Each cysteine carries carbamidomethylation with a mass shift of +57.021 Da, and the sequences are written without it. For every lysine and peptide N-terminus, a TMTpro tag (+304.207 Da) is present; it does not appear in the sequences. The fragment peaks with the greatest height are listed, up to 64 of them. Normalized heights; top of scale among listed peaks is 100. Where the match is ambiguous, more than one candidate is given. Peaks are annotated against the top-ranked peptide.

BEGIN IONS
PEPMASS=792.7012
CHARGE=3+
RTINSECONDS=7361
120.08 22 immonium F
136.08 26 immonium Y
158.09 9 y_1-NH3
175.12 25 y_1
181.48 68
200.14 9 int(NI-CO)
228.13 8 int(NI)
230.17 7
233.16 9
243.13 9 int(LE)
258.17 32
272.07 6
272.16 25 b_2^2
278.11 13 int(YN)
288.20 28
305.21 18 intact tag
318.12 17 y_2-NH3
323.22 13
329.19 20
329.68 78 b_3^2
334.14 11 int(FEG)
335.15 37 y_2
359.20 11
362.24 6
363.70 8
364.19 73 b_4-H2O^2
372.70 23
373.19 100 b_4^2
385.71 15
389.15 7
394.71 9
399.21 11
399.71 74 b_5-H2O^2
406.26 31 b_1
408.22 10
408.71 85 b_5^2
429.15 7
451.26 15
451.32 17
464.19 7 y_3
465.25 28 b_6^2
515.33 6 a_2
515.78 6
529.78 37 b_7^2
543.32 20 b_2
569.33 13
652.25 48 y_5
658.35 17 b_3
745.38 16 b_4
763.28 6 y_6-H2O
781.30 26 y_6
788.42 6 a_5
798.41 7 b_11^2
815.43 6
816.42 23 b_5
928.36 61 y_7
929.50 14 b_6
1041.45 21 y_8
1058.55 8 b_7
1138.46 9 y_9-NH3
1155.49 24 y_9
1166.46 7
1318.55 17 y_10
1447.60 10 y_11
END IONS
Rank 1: THN[Deamidated]SALEYNIFEGMECR - 0.99
Formula: C95[13C]7H155N25[15N]2O34S2 | Calculated monoisotopic mass: 2375.0847 Da | Error: -1.2 ppm | Matched intensity: 75% | Cleavages seen: 15 of 16 | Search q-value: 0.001 | Organism: Mus musculus | Precursor neutral mass: 2375.082 Da | Residues whose order the peaks leave open: G13-M14

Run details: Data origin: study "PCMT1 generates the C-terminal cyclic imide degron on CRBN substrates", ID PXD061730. Species in the dataset: Homo sapiens and Mus musculus. Recorded for this sample: run type: fraction series; material: hippocampus; tmt channels: wild type and Crbn knockout mice (4 each); fraction: 7. Enzyme used for proteolysis: trypsin. Measured on Orbitrap Eclipse (HCD).